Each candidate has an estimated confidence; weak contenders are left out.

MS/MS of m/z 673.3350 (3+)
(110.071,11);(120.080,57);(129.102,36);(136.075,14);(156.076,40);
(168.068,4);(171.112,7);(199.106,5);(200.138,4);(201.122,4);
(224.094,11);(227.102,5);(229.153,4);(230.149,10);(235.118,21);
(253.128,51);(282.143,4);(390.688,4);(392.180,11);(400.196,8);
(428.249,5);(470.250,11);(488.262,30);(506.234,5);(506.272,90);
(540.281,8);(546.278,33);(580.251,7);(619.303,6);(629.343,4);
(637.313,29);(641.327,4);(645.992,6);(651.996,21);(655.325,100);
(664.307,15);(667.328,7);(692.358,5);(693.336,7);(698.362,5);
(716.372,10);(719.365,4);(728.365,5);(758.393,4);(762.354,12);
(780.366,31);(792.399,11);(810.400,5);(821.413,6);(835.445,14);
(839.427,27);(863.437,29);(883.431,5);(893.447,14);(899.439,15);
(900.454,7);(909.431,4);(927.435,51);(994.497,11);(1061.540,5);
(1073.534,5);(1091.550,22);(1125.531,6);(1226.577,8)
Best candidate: ERM(ox)FLSFPTTKTYFPH
How sure: 0.99
Mods: oxidation on M3
Elemental formula: C95H136N22O25S
Mass error: +3.2 ppm
Share of listed intensity explained: 58%
Cleavages seen: 12 of 15
Interpreted peaks:
m/z 156.076: y1+
m/z 253.128: y2+
m/z 400.196: y3+
m/z 664.307: y5+
m/z 792.399: y6+
m/z 893.447: y7+
m/z 994.497: y8+
m/z 1091.550: y9+
m/z 546.278: y9++
m/z 580.251: b4+
m/z 693.336: b5+
m/z 780.366: b6+
m/z 390.688: b6++
m/z 927.435: b7+
m/z 1125.531: b9+
m/z 1226.577: b10+
m/z 728.365: b12++
m/z 883.431: b14++
m/z 235.118: y2-H2O+
m/z 1073.534: y9-H2O+
m/z 629.343: b5-CH4SO+
m/z 716.372: b6-CH4SO+
m/z 762.354: b6-H2O+
m/z 863.437: b7-CH4SO+
m/z 909.431: b7-H2O+
m/z 1061.540: b9-CH4SO+
m/z 719.365: b12-H2O++
m/z 899.439: a7+
m/z 651.996: precursor-CH4SO+++
m/z 667.328: precursor-H2O+++
m/z 171.112: int PT-CO
m/z 199.106: int PT
m/z 201.122: int LS
m/z 230.149: int TK
m/z 428.249: int PTTK
m/z 540.281: int KTYF
m/z 692.358: int PTTKTY
m/z 110.071: Imm-H
m/z 120.080: Imm-F
m/z 136.075: Imm-Y

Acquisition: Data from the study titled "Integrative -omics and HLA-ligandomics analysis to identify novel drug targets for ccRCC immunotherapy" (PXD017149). The sample analysed here came from Homo sapiens. HLA ligandomics of clear cell renal cell carcinoma tumors, paired non-tumor kidney tissue and benign tissues was used to find tumor-exclusive HLA-presented peptides. These were intersected with ccRCC-enriched pathway genes from transcriptomics to propose immunotherapy targets. Recorded for this sample: material: tumor tissue; clinical group: clear cell renal cell carcinoma; extract: HLA class II peptides (Tü39 and L243 immunoprecipitation). Peptides analyzed as is, no protease digest. Instrument = LTQ Orbitrap; fragmentation = HCD.